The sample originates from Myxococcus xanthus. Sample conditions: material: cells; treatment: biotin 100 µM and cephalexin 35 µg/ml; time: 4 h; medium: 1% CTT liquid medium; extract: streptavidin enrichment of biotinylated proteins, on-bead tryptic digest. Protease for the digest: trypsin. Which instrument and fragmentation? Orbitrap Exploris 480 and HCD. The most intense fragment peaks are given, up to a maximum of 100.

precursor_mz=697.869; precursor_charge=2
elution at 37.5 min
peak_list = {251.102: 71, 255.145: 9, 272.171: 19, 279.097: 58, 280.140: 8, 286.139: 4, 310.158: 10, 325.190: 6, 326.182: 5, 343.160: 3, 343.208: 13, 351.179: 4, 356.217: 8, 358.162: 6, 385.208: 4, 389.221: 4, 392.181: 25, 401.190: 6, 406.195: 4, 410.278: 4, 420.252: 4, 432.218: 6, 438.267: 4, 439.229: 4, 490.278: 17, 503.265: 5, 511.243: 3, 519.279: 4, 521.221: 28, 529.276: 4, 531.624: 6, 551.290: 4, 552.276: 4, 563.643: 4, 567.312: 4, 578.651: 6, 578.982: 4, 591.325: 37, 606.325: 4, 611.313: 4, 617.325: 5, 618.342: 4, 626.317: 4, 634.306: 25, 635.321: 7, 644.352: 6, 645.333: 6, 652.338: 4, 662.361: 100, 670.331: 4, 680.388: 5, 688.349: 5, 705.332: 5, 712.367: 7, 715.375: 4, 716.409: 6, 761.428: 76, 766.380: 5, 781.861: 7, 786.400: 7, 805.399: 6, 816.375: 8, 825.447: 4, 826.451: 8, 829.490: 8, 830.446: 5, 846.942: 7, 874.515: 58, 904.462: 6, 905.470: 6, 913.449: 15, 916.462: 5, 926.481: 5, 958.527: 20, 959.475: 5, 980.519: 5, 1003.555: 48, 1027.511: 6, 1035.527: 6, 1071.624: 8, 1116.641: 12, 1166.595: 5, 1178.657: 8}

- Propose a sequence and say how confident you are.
  DYLELVATFAPR (confident)

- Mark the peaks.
  272.171,y(2)
343.208,y(3)
490.278,y(4)
591.325,y(5)
662.361,y(6)
761.428,y(7)
874.515,y(8)
1003.555,y(9)
1116.641,y(10)
279.097,b(2)
392.181,b(3)
521.221,b(4)
634.306,b(5)
255.145,y(2)-NH3
326.182,y(3)-NH3
644.352,y(6)-H2O
645.333,y(6)-NH3
786.400,b(7)-H2O
251.102,a(2)
356.217,int LEL
406.195,int YLE
519.279,int YLEL

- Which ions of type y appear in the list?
  y2, y3, y4, y5, y6, y7, y8, y9 and y10.

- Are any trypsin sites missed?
  No site was missed.

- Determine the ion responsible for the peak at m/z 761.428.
  The ion observed at m/z 761.428 is y(7). It represents the last 7 residues (VATFAPR), charge 1+.